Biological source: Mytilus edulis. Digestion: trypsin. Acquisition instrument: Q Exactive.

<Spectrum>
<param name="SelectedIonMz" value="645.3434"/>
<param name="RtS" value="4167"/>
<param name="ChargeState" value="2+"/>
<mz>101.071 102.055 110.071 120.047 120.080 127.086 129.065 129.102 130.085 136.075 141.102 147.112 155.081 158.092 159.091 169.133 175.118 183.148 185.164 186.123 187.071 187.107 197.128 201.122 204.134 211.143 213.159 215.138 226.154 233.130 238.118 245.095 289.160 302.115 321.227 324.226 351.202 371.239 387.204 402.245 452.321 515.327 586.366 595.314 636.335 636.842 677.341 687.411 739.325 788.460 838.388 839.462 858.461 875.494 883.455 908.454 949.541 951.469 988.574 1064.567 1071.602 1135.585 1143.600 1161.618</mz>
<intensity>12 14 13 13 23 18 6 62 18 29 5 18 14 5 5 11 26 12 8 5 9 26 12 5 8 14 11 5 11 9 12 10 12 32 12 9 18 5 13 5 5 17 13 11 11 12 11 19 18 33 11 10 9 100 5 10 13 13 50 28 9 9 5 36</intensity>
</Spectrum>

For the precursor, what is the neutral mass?
Taking the proton mass 1.00728 off the m/z and then multiplying by 2 gives 1288.672 Da.

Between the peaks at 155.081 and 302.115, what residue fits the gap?
Difference 147.034, in line with methionine (M) with oxidation (residue mass 147.035).

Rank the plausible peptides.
{"GPM[+15.9949]ISTTALINR": "fairly confident, 90%"}

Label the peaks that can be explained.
[(127.086, "a2"), (155.081, "b2"), (158.092, "y1-NH3"), (175.118, "y1"), (238.118, "b3-CH4SO"), (289.160, "y2"), (302.115, "b3"), (402.245, "y3"), (515.327, "y4"), (586.366, "y5"), (636.335, "parent-H2O++"), (636.842, "parent-H2O++ iso1"), (687.411, "y6"), (788.460, "y7"), (858.461, "y8-NH3"), (875.494, "y8"), (988.574, "y9")]
Further peaks fit a co-eluting peptide: KPLLVSADDFGK [z=2] - y1 147.112, y2 204.134, b2 226.154, y3 351.202, b4 452.321, y7 739.325, y8 838.388, y9 951.469, b11 1143.600, y11 1161.618